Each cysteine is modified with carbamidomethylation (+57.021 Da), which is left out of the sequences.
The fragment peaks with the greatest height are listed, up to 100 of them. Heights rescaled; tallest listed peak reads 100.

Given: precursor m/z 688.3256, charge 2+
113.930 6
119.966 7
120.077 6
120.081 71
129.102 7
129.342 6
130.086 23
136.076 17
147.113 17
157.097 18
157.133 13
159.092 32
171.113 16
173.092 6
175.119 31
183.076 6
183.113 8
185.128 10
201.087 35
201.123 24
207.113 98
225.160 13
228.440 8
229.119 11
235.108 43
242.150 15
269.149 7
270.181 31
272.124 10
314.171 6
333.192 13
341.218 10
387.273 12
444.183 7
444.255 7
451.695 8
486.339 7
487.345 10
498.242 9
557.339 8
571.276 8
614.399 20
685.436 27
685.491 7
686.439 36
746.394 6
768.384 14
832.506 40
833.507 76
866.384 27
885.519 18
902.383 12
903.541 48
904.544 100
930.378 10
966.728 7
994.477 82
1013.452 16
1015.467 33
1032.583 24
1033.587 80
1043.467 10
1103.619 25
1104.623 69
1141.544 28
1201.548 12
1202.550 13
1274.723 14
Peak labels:
120.081	Imm-F
129.102	y(1)-18
130.086	y(1)-17
147.113	y(1)
159.092	Imm-W
207.113	a(2)
235.108	b(2)
333.192	y(2)
571.276	y(8)^2+
746.394	y(5)
902.383	a(7)
930.378	b(7)
994.477	y(7)
1015.467	a(8)
1043.467	b(8)
1141.544	y(8)
Matches: {"SFFPENWLWK + a sodium ion in place of a proton (+21.982 Da) (site open)": 0.90}
Observed mass: 1374.637 Da

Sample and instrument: Enzyme used for proteolysis: trypsin. Note that the instrument was Q Exactive.